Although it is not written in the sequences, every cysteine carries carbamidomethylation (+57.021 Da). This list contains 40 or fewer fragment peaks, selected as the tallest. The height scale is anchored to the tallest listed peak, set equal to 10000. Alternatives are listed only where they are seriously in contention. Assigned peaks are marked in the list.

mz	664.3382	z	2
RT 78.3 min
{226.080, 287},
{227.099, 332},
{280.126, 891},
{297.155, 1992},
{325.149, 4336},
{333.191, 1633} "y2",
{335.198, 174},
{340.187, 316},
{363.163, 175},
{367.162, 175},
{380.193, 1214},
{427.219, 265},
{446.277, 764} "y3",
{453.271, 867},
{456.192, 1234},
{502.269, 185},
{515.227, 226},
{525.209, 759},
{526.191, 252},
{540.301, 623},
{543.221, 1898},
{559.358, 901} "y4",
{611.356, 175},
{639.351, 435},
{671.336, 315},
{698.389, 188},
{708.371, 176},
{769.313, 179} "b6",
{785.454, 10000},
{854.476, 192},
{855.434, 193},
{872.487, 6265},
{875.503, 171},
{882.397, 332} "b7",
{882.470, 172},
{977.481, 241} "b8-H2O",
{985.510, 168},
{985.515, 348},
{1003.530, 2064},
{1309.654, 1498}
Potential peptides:
1) EEEIMHILWK [fairly high]
Chemical formula: C61H94N14O17S; Monoisotopic mass: 1326.6642 Da; Precursor error: -1.8 ppm; Bonds covered: 3 of 9; Observed mass: 1326.662 Da; Order taken from the database: E1-H6, W9-K10

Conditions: The sample was sourced from Flavobacterium johnsoniae. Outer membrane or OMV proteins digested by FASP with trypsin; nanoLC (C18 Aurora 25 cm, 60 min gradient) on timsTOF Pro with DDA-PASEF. Experimental condition: medium: CYE medium. Digestion enzyme: trypsin. The instrument in this experiment was timsTOF Pro.